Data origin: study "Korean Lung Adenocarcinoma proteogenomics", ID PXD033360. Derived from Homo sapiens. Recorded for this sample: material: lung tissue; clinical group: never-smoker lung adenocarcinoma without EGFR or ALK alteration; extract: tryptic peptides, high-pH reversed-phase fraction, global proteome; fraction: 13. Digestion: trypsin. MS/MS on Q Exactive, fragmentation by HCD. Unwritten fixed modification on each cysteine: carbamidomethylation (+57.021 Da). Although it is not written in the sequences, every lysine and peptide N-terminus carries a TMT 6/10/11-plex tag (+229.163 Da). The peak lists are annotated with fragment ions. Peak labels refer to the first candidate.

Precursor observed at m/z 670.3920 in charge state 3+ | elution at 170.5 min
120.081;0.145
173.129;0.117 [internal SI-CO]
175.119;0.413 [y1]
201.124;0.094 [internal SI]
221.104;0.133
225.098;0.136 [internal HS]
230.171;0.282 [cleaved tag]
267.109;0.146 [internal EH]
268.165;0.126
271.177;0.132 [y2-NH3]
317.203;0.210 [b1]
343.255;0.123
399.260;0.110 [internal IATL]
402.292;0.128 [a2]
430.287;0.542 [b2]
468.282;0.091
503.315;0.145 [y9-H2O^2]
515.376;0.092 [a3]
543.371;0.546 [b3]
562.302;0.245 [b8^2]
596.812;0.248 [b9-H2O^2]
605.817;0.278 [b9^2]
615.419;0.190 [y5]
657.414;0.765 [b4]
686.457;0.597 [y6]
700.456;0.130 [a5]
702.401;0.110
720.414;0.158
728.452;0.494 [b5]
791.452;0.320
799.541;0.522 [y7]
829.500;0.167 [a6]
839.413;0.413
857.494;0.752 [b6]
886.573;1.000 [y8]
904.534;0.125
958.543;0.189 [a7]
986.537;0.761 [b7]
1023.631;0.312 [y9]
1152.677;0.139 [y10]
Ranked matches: {"SLLNAEEHSIATLLLR": "99%"}
Modified residues: only the fixed ones; Molecular formula: C86[13C]4H154N23[15N]O27; Calculated monoisotopic mass: 2008.1520 Da; Error: +1.1 ppm; Matched intensity: 85%; Cleavages seen: 12 of 15; Protein: NudC domain-containing protein 1 (NUDCD1, Q96RS6); Protein positions: 171-186; Organism: Homo sapiens; Neutral mass: 2008.154 Da; Peptide ends: one end was not made by the enzyme; Residues whose order the peaks leave open: T12-L15